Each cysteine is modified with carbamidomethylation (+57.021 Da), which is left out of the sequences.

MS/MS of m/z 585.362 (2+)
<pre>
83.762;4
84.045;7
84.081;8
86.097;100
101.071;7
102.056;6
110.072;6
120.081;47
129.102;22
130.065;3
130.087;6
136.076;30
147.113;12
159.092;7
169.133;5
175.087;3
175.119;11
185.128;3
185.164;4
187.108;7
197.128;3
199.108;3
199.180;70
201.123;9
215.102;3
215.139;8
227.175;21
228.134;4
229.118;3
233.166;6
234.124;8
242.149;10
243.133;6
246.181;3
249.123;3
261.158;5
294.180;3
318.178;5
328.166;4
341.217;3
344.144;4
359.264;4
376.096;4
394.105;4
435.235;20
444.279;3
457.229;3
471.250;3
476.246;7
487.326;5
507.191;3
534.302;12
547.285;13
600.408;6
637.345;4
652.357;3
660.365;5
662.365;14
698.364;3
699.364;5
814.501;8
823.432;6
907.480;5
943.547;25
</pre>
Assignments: 84.045 = E-18 immonium, 84.081 = K-17 immonium, 86.097 = L/I immonium, 101.071 = Q immonium, 102.056 = E immonium, 129.102 = y1-18, 130.087 = y1-17, 147.113 = y1, 187.108 = int(DV-28), 199.180 = a2, 215.102 = int(DV), 215.139 = int(IE-28), 227.175 = b2, 242.149 = int(IQ), 243.133 = int(IE), 246.181 = y2, 341.217 = int(VIQ), 344.144 = int(EDV), 359.264 = y3, 457.229 = int(IEDV), 471.250 = b4, 487.326 = y4, 600.408 = y5, 814.501 = y7, 943.547 = y8
Match: LIEDVIQIVK (prob. 99%)
Formula: C54H96N12O16 | Explained intensity: 55% | Bond coverage: 8 of 9 | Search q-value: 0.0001 | From protein: Exocyst complex component 2 (PSYICH_LOCUS10558, A0A9P0GGP5) | Protein positions: 584-593 | Neutral mass: 1168.709 Da

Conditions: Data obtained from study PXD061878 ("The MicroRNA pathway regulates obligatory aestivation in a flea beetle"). The biological material was derived from Psylliodes chrysocephalus. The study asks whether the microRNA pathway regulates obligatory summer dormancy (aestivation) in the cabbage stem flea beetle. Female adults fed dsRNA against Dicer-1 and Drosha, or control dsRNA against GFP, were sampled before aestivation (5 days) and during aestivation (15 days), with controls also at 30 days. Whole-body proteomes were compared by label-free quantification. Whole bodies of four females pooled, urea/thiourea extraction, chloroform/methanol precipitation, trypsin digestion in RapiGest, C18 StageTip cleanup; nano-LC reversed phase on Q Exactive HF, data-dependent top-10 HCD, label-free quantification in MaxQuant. Experimental condition: material: whole body, adult females (pool of 4). Proteins were cut into peptides with trypsin. Precursors were fragmented using HCD.